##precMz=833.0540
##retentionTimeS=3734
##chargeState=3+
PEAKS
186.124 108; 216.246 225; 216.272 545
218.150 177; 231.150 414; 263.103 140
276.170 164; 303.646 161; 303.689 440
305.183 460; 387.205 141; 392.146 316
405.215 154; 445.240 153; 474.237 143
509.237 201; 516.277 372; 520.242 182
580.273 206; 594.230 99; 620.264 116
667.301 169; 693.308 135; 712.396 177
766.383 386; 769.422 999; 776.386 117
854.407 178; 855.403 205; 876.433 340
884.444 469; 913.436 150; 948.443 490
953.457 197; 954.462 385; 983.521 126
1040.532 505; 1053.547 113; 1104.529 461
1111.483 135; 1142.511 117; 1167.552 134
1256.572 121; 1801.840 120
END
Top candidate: KFEDFVFNDNHGVN[+0.9840]GPVAGM[+15.9949]SAK
ID confidence: 98%
Modified residues: deamidation on N14 and oxidation on M20 | Monoisotopic mass: 2496.1380 Da | Precursor mass error: +0.9 ppm | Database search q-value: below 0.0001 | From protein: Aldehyde-alcohol dehydrogenase (adhE, A0AAX1K2M4) | Protein positions: 292-314 | Organism: Streptococcus mutans | Observed mass: 2496.140 Da | Order not shown by the fragments: K1-F2, N8-D9, G12-V13, N14-G15, P16-V17, G19-M20, A22-K23
Interpreted peaks:
- 218.15: y2
- 305.18: y3
- 509.24: y5
- 580.27: y6
- 776.39: y8
- 948.44: y10
- 1104.53: y12
- 1111.48: y21^2
- 276.17: b2
- 405.22: b3
- 520.24: b4
- 667.30: b5
- 766.38: b6
- 913.44: b7
- 1142.51: b9
- 1256.57: b10
- 445.24: y5-64
- 516.28: y6-64
- 712.40: y8-64
- 769.42: y9-64
- 884.44: y10-64
- 1040.53: y12-64
- 387.21: b3-18
- 620.26: b10-17^2
- 392.15: FED internal

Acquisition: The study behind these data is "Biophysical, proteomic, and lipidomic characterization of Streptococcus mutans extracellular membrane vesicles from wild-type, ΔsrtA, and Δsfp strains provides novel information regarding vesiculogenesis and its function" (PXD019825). This one is from Streptococcus mutans serotype C. Experimental condition: material: cytoplasmic membrane; medium: Terleckyj defined medium; genotype: wild type. Cleaved with trypsin. These spectra were measured on Q Exactive HF.